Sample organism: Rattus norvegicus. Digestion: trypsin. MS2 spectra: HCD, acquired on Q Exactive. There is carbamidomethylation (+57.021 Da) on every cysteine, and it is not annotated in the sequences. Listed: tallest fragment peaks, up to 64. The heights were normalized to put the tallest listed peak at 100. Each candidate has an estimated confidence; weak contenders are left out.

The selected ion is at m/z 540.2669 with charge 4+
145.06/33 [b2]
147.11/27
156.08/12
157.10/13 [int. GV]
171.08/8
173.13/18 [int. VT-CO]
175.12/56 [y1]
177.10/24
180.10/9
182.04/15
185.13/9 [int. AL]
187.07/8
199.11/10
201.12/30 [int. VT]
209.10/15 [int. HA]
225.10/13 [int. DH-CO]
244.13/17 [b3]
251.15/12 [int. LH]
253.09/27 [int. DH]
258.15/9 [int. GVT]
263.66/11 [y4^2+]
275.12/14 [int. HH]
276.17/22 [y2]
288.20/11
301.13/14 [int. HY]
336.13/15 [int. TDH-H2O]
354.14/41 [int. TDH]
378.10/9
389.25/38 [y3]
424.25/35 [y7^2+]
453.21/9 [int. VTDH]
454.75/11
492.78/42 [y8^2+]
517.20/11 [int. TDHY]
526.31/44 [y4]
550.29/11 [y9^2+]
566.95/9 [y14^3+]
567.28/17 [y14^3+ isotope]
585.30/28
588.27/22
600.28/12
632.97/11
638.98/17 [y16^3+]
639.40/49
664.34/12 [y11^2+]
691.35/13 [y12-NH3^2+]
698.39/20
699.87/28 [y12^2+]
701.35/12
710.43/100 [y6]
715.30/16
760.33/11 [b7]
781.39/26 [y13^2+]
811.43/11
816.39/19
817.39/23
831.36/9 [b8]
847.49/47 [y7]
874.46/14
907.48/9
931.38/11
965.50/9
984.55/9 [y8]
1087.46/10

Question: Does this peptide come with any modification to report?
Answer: No modifications to list.

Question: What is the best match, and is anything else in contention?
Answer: SGVTDHYALDDHHALHLTR 99%

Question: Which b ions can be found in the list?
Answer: b2, b3, b7 and b8.

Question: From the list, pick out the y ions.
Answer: y1, y2, y3, y4, y6, y7, y8, y9, y11, y12, y13, y14 and y16.

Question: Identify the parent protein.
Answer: Methylcrotonoyl-CoA carboxylase beta chain, mitochondrial (Mccc2, Q5XIT9), residues 270 to 288 (other genes whose proteins hold it: 1).

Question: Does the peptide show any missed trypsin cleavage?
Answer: Missed sites: 0.